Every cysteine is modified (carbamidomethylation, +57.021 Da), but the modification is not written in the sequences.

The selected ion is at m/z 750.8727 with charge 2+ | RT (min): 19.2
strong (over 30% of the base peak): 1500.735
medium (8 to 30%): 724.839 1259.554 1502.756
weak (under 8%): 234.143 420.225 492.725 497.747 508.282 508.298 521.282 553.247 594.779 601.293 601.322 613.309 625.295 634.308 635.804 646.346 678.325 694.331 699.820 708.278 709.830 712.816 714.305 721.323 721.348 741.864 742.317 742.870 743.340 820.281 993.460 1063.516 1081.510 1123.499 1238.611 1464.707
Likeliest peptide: LKHEHAFSMWSK, 90%
Mods: none
Molecular formula: C69H101N19O17S
Intensity explained: 60%
Backbone bonds with an ion: 5 of 11
Neutral mass: 1499.731 Da
Order not fixed by the main ion series: H3-E4, H5-M9, S11-K12
Labelled peaks: parent 1500.735; y10 1259.554; y8 993.460; y3 420.225; y9-NH3^2 553.247; y11^2 694.331; parent-H2O^2 741.864; b9-H2O 1063.516; y2 234.143; b10^2 634.308; b10-H2O^2 625.295; b9 1081.510; b4 508.282

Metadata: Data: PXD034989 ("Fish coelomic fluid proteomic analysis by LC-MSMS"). Digestion was done with trypsin. What were the spectra measured on? timsTOF Pro.